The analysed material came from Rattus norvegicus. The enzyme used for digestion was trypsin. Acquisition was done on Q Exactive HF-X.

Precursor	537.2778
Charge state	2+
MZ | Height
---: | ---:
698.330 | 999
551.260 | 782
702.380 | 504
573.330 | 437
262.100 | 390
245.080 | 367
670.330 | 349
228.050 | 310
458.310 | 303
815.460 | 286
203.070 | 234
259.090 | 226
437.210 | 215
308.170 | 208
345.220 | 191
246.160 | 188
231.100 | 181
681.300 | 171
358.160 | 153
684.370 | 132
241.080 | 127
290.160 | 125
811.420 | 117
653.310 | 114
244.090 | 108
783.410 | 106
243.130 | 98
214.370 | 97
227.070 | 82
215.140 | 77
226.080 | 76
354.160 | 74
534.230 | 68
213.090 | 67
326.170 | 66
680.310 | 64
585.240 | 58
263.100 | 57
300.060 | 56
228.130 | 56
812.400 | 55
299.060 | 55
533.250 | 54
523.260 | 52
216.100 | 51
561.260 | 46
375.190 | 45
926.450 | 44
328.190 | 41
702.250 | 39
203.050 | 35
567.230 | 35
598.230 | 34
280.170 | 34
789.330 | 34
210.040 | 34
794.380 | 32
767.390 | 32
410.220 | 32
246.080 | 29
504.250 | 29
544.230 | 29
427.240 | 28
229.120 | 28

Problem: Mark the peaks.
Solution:
a2	231.100
b2-H2O	241.080
y2	246.160
b2	259.090
y3	345.220
b3-H2O	354.160
IED internal	358.160
y4	458.310
y5	573.330
b5-H2O	598.230
y6-H2O	684.370
y6	702.380
y7	815.460

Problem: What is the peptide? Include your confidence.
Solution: EEIEDLVAR
P(correct): 99%

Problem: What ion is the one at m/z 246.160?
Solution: m/z 246.160: y2, the last 2 residues (AR), charge 1+.

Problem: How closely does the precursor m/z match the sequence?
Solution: The calculated value is m/z 537.2773, and the resulting error is +0.9 ppm.

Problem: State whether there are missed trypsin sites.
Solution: No missed cleavages.